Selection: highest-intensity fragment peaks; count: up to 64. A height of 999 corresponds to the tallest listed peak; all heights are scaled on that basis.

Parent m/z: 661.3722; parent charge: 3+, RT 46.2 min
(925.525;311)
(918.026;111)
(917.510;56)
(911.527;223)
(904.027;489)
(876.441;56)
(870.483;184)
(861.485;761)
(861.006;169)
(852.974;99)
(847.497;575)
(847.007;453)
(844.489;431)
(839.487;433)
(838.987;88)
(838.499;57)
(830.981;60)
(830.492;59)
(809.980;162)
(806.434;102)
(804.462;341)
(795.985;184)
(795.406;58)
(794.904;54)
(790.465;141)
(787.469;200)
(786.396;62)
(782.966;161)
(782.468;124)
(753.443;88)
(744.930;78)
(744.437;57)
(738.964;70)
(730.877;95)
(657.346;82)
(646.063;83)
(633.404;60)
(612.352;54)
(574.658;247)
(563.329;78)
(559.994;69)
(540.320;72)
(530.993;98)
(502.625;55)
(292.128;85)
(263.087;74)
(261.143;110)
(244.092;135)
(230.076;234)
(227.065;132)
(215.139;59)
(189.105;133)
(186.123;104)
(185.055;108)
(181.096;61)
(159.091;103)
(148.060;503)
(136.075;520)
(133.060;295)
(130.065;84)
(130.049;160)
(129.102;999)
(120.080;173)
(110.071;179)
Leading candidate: GGKKLRVFVYRNSLCIE
Reliability: 90%
Formula: C89H148N26O23S | Calculated mass: 1981.0931 Da | Matched intensity: 30% | Backbone bonds with an ion: 6 of 16 | Protein's organism: Homo sapiens | Neutral mass: 1981.095 Da
Explained peaks: 148.060 [y(1)], 261.143 [y(2)], 806.434 [y(13)++], 870.483 [y(14)++], 186.123 [b(4)++], 753.443 [b(13)++], 809.980 [b(14)++], 861.485 [b(15)++], 918.026 [b(16)++], 130.049 [y(1)-H2O], 925.525 [y(15)-H2O++], 744.437 [b(13)-H2O++], 744.930 [b(13)-NH3++], 852.974 [b(15)-NH3++], 120.080 [imm F], 136.075 [imm Y]

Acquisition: Organism: Homo sapiens. Experimental condition: material: tumor tissue; clinical group: clear cell renal cell carcinoma; extract: HLA class II peptides (Tü39 and L243 immunoprecipitation). Proteolytic digestion was not part of the sample preparation. MS instrument: LTQ Orbitrap | fragmentation: HCD.